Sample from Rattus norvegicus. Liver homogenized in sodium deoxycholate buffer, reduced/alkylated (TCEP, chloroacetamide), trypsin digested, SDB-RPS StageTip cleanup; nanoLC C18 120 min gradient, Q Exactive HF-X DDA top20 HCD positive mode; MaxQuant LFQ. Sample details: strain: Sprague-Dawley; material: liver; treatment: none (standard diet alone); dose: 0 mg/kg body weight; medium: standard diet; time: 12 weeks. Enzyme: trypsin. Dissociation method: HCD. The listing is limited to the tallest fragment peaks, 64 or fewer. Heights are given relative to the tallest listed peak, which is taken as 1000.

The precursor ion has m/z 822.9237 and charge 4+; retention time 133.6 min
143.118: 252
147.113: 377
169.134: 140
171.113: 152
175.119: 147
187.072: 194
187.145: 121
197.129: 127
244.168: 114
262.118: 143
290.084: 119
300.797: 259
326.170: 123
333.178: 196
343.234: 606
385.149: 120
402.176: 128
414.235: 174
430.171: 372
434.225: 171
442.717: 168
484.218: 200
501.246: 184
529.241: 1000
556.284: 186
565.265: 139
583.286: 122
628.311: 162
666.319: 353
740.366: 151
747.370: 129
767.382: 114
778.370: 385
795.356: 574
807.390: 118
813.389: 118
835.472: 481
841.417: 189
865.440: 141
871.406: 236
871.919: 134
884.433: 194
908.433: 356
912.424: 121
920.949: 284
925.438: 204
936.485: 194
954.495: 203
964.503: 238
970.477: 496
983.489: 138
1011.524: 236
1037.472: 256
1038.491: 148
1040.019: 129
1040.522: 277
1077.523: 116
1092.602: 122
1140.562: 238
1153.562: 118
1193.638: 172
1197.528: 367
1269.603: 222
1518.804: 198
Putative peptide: GLKDN[+0.9840]FAHVQVSVVDC[+57.0215]PDLTKEPFTFPVK
P(correct): 0.90
Calculated monoisotopic mass: 3287.6537 Da
Error: +3.7 ppm
Bond coverage: 14 of 28
Precursor neutral mass: 3287.666 Da
Order not shown by the fragments: G1-L2, K3-D4, N5-A7, S12-C16, P17-L19, P23-F26, P27-V28
What each peak is:
a2 143.118
y1 147.113
b2 171.113
internal PDL 326.170
y3 343.234
b4 414.235
b8^2+ 442.717
b10^2+ 556.284
b7 747.370
y7 835.472
b8 884.433
b17-H2O^2+ 925.438
y8 964.503
b9 983.489
y18^2+ 1040.019
y18^2+ isotope 1040.522
y9 1092.602
y10 1193.638
y13 1518.804